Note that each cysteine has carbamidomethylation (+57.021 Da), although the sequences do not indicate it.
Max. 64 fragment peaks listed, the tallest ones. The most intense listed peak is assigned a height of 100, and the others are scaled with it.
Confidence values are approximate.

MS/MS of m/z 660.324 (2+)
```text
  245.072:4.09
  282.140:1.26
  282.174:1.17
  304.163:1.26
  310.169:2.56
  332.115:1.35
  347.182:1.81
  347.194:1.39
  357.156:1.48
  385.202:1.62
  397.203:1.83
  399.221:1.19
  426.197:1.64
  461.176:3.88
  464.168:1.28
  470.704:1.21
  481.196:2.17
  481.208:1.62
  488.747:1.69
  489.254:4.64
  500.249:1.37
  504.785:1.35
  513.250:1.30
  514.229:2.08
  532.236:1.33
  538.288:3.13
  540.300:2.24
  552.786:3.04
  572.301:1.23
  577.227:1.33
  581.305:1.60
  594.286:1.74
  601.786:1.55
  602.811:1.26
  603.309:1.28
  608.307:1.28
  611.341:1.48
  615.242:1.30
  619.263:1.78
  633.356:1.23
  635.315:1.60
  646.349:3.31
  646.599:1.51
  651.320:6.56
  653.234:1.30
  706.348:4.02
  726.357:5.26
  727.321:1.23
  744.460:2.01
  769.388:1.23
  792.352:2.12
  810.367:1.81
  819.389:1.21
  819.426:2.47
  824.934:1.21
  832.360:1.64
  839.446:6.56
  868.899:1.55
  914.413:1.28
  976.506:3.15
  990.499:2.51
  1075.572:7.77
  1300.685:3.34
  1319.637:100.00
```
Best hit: DEVHIDTLSYK
Assignment confidence: 99%
Calculated monoisotopic mass: 1318.6405 Da; Intensity explained: 65%; Backbone bonds with an ion: 9 of 10; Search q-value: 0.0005; Precursor neutral mass: 1318.633 Da; Specificity: one end was not made by the enzyme
What each peak is:
245.072,b2
310.169,y2
397.203,y3
481.208,b4
488.747,y8++
538.288,y9++
594.286,b5
602.811,y10++
603.309,y10++ iso1
611.341,y5
651.320,prec-H2O++
726.357,y6
792.352,b7-H2O
810.367,b7
839.446,y7
976.506,y8
1075.572,y9
1319.637,prec

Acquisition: Digestion protease: trypsin.